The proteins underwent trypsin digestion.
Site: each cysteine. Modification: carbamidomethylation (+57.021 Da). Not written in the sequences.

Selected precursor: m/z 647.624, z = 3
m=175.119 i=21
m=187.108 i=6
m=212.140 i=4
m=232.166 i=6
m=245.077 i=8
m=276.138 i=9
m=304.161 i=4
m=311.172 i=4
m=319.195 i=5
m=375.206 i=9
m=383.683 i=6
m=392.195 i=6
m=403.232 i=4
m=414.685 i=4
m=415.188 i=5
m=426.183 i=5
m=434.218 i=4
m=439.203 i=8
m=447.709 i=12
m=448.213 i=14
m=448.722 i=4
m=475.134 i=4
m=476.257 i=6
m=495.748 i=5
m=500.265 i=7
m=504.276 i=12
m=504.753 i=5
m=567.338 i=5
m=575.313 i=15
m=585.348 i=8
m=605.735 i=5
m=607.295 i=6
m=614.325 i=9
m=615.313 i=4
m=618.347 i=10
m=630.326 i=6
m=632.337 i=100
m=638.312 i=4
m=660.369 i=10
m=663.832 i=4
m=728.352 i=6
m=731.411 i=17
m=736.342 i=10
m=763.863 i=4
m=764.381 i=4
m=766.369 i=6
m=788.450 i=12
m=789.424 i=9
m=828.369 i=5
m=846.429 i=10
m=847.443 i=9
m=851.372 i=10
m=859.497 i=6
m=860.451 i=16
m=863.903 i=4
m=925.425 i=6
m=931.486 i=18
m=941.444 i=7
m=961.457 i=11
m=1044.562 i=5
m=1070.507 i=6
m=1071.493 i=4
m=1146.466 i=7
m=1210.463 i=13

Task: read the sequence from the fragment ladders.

The precursor sits at m/z 647.624 with charge 3+, so the neutral mass is 1939.850 Da.

The y-ion series, read from the C-terminus, with a start of 19.018 (water plus a proton):
y1 175.119: +156.101 = R
y2 304.161: +129.042 = E
y3 403.232: +99.071 = V
y4 504.276: +101.044 = T
y5 575.313: +71.037 = A
y6 632.337: +57.024 = G
y7 731.411: +99.074 = V
y8 846.429: +115.018 = D
y9 961.457: +115.028 = D
Beyond the last y ion, up to the whole peptide (MH+): 979.40 = a stretch that the mass alone does not identify

b ions read from the N-terminal end; the starting point is a proton (1.007):
b2 276.138: +275.131 = a gap (could be F + Q, or K + M(+15.99), in either order)
b3 375.206: +99.068 = V
b4 476.257: +101.051 = T
b5 607.295: +131.038 = M
b6 736.342: +129.047 = E
b7 851.372: +115.030 = D
b(n) 1210.463: +359.091 = a stretch that the mass alone does not identify

Between the cleavages of b 851.372 and y 961.457, by the precursor mass: 129.04 = E

That gives [275.131 Da]VTMEDEDDVGATVER; these steps do not settle the rest.

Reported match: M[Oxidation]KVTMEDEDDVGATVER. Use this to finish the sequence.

M[Oxidation]K weighs 275.130, for the gap of 275.131.
Calculated mass 1939.850 Da; observed 1939.850 Da.

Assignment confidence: confident, 99%
Peaks accounted for: 175.119 [y1] | 212.140 [b2-64] | 245.077 [internal ED] | 276.138 [b2] | 304.161 [y2] | 375.206 [b3] | 403.232 [y3] | 426.183 [b7(2+)] | 475.134 [internal DEDD] | 476.257 [b4] | 504.276 [y4] | 575.313 [y5] | 605.735 [b10(2+)] | 607.295 [b5] | 614.325 [y6-18] | 615.313 [y6-17] | 632.337 [y6] | 731.411 [y7] | 736.342 [b6] | 846.429 [y8] | 851.372 [b7] | 961.457 [y9] | 1146.466 [b10-64] | 1210.463 [b10]
Apparently also in the isolation window: QRHESQQLAAETEALAR (3+), giving 660.369 [y6] | 860.451 [y8] | 931.486 [y9] | 1044.562 [y10]